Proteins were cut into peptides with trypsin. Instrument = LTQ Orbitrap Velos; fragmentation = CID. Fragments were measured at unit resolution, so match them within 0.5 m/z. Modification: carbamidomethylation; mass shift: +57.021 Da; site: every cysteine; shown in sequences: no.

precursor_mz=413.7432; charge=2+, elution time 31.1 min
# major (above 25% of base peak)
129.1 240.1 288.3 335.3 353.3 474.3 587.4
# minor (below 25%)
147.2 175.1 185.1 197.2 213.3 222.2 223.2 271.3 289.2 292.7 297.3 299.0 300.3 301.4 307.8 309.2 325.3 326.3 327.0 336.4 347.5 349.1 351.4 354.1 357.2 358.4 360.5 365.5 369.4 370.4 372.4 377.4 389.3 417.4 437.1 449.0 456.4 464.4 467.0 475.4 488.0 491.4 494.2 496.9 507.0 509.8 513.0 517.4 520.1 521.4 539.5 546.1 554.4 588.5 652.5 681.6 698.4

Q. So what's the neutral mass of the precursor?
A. From (m/z − 1.00728) × 2 we get 825.472 Da.

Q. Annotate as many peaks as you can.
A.
175.1  y1
222.2  b2-18
240.1  b2
288.3  y2
325.3  a3
335.3  b3-18
353.3  b3
354.1  b3+i
417.4  y3
474.3  y4
475.4  y4+i
521.4  b5-18
587.4  y5
588.5  y5+i

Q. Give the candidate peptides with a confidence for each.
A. [-17.0265]-QKLGELR (secure)

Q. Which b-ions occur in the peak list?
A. b2 and b3.

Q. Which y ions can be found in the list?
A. y1, y2, y3, y4 and y5.

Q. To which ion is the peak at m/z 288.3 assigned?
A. Peak at m/z 288.3, assigned y2: the last 2 residues (LR), charge 1+.